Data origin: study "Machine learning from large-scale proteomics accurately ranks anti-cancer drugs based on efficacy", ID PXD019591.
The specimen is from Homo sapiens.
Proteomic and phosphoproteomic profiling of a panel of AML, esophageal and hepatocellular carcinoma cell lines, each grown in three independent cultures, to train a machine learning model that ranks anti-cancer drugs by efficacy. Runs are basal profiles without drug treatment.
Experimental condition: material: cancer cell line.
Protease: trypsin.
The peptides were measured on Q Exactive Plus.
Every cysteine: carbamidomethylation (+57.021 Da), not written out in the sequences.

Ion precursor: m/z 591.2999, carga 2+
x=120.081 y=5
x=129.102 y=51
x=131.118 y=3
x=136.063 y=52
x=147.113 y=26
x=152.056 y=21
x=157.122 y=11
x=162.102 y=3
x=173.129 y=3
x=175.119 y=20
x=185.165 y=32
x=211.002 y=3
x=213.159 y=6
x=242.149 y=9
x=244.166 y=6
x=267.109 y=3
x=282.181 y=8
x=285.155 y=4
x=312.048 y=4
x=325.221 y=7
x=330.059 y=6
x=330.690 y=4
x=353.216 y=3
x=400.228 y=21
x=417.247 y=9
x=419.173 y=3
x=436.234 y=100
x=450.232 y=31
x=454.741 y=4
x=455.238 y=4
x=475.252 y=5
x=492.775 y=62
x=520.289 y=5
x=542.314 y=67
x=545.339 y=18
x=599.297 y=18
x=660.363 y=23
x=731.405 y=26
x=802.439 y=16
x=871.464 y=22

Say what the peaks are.
147.113 = y_1 +K; 417.247 = y_4 +GNV; 545.339 = y_5 +K; 660.363 = y_6 +D; 330.690 = y_6²⁺; 731.405 = y_7 +A; 802.439 = y_8 +A; 213.159 = b_2 +VL; 129.102 = y_1-H2O; 871.464 = y_9-H3PO4; 436.234 = y_9-H3PO4²⁺; 492.775 = y_10-H3PO4²⁺; 282.181 = b_3-H3PO4; 353.216 = b_4-H3PO4; 185.165 = a_2; 542.314 = parent-H3PO4²⁺

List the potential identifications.
VLS(ph)AADKGNVK
Assignment confidence: almost certain

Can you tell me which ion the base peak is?
m/z 436.234 is due to y_9-H3PO4²⁺, that is, the last 9 residues (SAADKGNVK), charge 2+ after loss of phosphoric acid.

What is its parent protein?
Hemoglobin subunit alpha (HBA, P01966, Bos taurus), residues 2 to 12.